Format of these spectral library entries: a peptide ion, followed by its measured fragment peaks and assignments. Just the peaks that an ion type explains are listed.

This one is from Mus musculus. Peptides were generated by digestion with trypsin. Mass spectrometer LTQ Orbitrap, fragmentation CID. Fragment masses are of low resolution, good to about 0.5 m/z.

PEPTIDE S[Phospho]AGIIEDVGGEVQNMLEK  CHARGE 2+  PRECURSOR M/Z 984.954
- 408.9 ... 0.06 = b4
- 616.1 ... 0.05 = y5-H2O
- 634.3 ... 0.24 = y5
- 635.3 ... 0.11 = y5 M+1
- 668.3 ... 0.20 = b7-H3PO4
- 745.3 ... 0.05 = y6-NH3
- 762.3 ... 0.31 = y6
- 763.4 ... 0.14 = y6 M+1
- 766.3 ... 0.11 = b7
- 767.3 ... 0.67 = b8-H3PO4
- 768.3 ... 0.10 = b8-H3PO4 M+1
- 780.8 ... 0.07 = y14^2+
- 824.3 ... 0.34 = b9-H3PO4
- 861.5 ... 0.32 = y7
- 881.3 ... 0.12 = b10-H3PO4
- 935.9 ... 1.00 = precursor-H3PO4^2+
- 1010.3 ... 0.31 = b11-H3PO4
- 1047.3 ... 0.34 = y9
- 1048.5 ... 0.16 = y9 M+1
- 1086.5 ... 0.07 = y10-H2O
- 1087.5 ... 0.11 = y10-NH3
- 1104.3 ... 1.00 = y10
- 1105.3 ... 0.20 = y10 M+1
- 1203.4 ... 0.27 = y11
- 1204.5 ... 0.14 = y11 M+1
- 1318.3 ... 0.48 = y12
- 1319.3 ... 0.12 = y12 M+1
- 1431.4 ... 0.09 = b14-H2O
- 1447.5 ... 0.42 = y13
- 1448.6 ... 0.16 = y13 M+1
- 1482.5 ... 0.09 = b15-H3PO4
- 1560.5 ... 0.55 = y14
- 1561.5 ... 0.09 = y14 M+1
- 1580.5 ... 0.09 = b15
- 1595.7 ... 0.05 = b16-H3PO4
- 1693.5 ... 0.05 = b16
- 1724.7 ... 0.12 = b17-H3PO4
Confidence in the match: almost certain, 99%

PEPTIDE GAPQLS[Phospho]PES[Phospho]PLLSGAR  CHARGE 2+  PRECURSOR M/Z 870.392
- 303.2 ... 0.03 = y3
- 390.3 ... 0.10 = y4
- 467.2 ... 0.03 = b5
- 503.3 ... 0.02 = y5
- 536.3 ... 0.02 = b6-H3PO4
- 644.8 ... 0.03 = y12-H3PO4^2+
- 713.4 ... 0.09 = y7
- 714.5 ... 0.02 = y7 M+1
- 757.3 ... 0.14 = y14-H3PO4^2+
- 758.1 ... 0.09 = y13^2+
- 762.5 ... 0.05 = b8-H3PO4
- 782.4 ... 0.02 = y8-H3PO4
- 806.4 ... 0.40 = y14^2+
- 821.3 ... 1.00 = precursor-H3PO4^2+
- 880.2 ... 0.04 = y8
- 929.3 ... 0.06 = b9-H3PO4
- 1008.5 ... 0.02 = y10-H3PO4
- 1106.5 ... 0.08 = y10
- 1107.5 ... 0.02 = y10 M+1
- 1252.3 ... 0.08 = b12-H3PO4
- 1273.3 ... 0.07 = y11
- 1350.3 ... 0.03 = b12
- 1386.4 ... 0.04 = y12
Confidence in the match: almost certain, 99%